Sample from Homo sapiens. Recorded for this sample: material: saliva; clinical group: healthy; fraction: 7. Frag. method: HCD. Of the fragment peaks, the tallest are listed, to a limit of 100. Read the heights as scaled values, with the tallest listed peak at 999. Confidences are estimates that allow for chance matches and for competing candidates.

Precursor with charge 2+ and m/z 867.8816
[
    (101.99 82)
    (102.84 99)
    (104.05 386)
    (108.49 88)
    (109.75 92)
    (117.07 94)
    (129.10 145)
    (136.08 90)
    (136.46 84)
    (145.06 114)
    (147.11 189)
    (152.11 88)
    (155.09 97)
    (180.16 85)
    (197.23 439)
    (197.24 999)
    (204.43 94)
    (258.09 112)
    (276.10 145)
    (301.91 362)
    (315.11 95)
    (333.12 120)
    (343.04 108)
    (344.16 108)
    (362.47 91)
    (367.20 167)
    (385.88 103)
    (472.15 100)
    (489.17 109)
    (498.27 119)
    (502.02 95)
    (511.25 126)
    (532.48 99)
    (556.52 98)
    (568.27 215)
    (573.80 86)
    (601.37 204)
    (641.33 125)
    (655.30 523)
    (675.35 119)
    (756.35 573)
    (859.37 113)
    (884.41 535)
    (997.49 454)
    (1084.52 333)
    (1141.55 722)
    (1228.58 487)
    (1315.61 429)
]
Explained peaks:
104.05  immonium M
117.07  a2
129.10  y1-H2O
136.08  immonium Y
145.06  b2
147.11  y1
258.09  b3-H2O
276.10  b3
315.11  b4-H2O
333.12  b4
367.20  y3
489.17  b6-H2O
511.25  y5
568.27  y6
655.30  y7
756.35  y8
859.37  precursor-NH3^2
884.41  y9
997.49  y10
1084.52  y11
1141.55  y12
1228.58  y13
1315.61  y14
Peptide matches:
1. SGMGSSSGSIQTSGGSGYK (almost certain, 99%)
PTMs: none
Chemical formula: C68H111N21O30S
Theoretical neutral mass: 1733.7526 Da
Error: -2.3 ppm
Share of listed intensity explained: 61%
Cleavages seen: 15 of 18
Source protein: Keratin, type II cytoskeletal 2 oral (KRT76, Q01546)
Position in protein: 596-614
Protein's organism: Homo sapiens
Precursor neutral mass: 1733.749 Da